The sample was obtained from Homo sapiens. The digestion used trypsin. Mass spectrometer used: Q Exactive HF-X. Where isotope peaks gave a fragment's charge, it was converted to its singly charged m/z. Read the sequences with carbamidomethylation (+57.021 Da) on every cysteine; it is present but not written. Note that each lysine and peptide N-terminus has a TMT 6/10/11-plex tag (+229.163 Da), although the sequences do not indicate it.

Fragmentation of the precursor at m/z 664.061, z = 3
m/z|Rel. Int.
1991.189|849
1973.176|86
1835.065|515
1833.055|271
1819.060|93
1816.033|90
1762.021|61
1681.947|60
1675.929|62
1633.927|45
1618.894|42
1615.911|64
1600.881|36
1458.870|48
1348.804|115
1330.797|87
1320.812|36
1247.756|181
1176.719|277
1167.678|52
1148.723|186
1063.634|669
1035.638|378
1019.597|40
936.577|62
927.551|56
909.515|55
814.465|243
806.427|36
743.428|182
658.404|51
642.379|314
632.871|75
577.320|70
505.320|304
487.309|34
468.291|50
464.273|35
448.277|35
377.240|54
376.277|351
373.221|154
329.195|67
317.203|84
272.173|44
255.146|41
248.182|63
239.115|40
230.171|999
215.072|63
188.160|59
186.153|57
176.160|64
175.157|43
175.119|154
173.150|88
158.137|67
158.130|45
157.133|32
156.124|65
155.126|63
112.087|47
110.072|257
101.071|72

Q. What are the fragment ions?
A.
imm(Q): 101.071
imm(H): 110.072
whole tag: 230.171
b1: 317.203
y1: 376.277
b2: 464.273
b4^2: 468.291
y2-H2O: 487.309
y2: 505.320
y3: 642.379
y4: 743.428
y5: 814.465
y6: 927.551
a5: 1035.638
b5: 1063.634
a6: 1148.723
b6: 1176.719
b7: 1247.756
a8: 1320.812
b8-H2O: 1330.797
b8: 1348.804

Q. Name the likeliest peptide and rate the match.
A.
* SFKNQIATHEK [99%]